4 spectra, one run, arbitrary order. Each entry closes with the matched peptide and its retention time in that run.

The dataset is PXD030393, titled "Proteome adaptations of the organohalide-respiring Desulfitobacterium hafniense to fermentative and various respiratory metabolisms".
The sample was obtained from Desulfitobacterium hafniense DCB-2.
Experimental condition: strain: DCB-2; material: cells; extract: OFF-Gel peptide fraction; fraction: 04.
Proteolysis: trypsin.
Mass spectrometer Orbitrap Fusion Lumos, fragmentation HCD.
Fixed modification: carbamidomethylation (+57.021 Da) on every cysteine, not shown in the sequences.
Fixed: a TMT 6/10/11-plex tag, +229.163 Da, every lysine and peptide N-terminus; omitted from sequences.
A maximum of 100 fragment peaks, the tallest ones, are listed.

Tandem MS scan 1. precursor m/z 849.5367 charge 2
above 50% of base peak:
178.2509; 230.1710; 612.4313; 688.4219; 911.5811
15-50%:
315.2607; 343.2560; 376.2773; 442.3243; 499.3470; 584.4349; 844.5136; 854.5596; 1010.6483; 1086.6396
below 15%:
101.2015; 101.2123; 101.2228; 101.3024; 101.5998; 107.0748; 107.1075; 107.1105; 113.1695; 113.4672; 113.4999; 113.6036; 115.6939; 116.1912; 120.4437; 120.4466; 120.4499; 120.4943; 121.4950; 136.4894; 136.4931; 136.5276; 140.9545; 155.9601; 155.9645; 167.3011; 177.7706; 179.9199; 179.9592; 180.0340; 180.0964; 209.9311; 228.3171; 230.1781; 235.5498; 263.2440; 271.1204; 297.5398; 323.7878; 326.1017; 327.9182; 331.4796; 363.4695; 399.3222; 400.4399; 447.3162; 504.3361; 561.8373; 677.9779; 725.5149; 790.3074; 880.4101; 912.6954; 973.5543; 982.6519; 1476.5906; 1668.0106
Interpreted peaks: tag ion 230.17; a1 315.26; b1 343.26; y1 376.28; b2 442.32; y2 447.32; b3 499.35; y3 504.34; a4 584.43; b4 612.43; y5 688.42; b5 725.51; y7 844.51; b6 854.56; b7 911.58; y8 973.55; a8 982.65; b8 1010.65; y9 1086.64
Candidate: LVGILEGVPSGAK 99%
Elution time: 106.5 minutes

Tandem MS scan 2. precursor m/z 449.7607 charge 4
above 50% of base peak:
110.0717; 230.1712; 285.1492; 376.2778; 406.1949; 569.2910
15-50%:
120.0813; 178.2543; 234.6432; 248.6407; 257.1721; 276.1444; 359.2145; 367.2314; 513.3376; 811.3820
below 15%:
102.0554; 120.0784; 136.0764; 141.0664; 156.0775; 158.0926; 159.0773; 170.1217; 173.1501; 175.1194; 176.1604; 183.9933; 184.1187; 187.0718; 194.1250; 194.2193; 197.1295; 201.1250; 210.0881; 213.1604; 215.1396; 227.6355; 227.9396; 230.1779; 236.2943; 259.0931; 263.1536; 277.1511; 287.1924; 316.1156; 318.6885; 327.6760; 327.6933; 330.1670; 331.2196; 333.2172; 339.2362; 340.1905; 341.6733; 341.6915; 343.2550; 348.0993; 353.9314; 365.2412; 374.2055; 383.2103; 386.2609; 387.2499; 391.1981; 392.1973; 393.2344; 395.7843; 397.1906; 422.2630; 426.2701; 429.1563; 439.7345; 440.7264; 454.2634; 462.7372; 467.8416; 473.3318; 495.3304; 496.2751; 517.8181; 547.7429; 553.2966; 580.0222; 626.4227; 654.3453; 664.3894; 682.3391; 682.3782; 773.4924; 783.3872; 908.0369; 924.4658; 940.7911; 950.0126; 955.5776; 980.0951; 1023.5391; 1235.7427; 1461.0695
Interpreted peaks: imm. E 102.06; imm. H 110.07; imm. F 120.08; GE-CO internal 159.08; GE internal 187.07; IV internal 213.16; tag ion 230.17; b2^2 248.64; y2^2 257.17; EE internal 259.09; b3^2 277.15; GEE internal 316.12; a1 331.22; b4^2 341.67; b1 359.21; y1 376.28; y4^2 387.25; b5-H2O^2 397.19; b5^2 406.19; b6^2 462.74; y2-H2O 495.33; b2 496.28; y2 513.34; b3 553.30; y3 626.42; a4 654.35; b4 682.34; y4 773.49; a5 783.39; b5 811.38; b6 924.47; b7 1023.54
Candidate: EHGEEIVFLHK 99%
Elution time: 76.7 minutes

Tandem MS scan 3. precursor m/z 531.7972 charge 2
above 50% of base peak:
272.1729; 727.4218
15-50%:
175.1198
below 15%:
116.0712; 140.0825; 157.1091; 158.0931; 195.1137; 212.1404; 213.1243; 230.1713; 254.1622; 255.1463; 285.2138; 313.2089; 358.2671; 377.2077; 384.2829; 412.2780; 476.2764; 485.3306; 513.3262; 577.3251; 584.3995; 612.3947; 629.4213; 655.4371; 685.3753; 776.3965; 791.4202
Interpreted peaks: y1-H2O 157.11; y1-NH3 158.09; y1 175.12; tag ion 230.17; y2-H2O 254.16; y2-NH3 255.15; y2 272.17; b1 377.21; b2-CH4SO 412.28; b2 476.28; b3-CH4SO 513.33; b3 577.33; b4-CH4SO 612.39; b5-CH4SO 727.42; b5 791.42
Candidate: M[Oxidation]VTVDPR 99%
Elution time: 57.5 minutes

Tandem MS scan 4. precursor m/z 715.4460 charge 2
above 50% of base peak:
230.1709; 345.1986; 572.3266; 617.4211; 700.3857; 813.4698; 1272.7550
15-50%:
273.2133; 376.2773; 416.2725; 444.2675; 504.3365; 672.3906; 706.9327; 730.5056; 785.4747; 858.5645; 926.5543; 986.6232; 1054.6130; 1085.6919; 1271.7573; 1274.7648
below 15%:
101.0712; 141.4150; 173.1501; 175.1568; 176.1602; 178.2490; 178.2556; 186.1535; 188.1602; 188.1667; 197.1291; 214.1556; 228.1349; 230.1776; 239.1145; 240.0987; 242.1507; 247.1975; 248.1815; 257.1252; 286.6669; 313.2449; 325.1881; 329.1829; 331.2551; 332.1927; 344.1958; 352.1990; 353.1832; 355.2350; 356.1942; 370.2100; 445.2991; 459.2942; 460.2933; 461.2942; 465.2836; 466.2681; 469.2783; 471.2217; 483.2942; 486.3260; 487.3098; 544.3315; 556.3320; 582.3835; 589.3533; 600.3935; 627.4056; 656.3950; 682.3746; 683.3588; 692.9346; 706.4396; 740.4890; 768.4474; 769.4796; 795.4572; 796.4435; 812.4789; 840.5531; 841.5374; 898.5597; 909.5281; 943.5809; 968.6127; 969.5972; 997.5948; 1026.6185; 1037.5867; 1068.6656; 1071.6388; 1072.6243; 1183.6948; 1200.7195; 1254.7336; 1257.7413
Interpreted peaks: imm. Q 101.07; QI-CO internal 214.16; VQ internal 228.13; tag ion 230.17; QI internal 242.15; QQ internal 257.13; b1 345.20; QIL internal 355.24; VQQ internal 356.19; QQI internal 370.21; y1 376.28; a2 416.27; b2 444.27; VQQI internal 469.28; QQIL internal 483.29; y2-H2O 486.33; y2-NH3 487.31; y2 504.34; a3 544.33; b3 572.33; y3-NH3 600.39; y3 617.42; a4 672.39; b4-H2O 682.37; b4-NH3 683.36; b4 700.39; prec-H2O^2 706.44; prec-NH3^2 706.93; y4 730.51; a5 785.47; b5-H2O 795.46; b5-NH3 796.44; b5 813.47; y5-NH3 841.54; y5 858.56; a6 898.56; b6-NH3 909.53; b6 926.55; y6-NH3 969.60; y6 986.62; a7 1026.62; b7-NH3 1037.59; b7 1054.61; y7-NH3 1068.67; y7 1085.69
Candidate: DVQQILQK 99%
Elution time: 85.5 minutes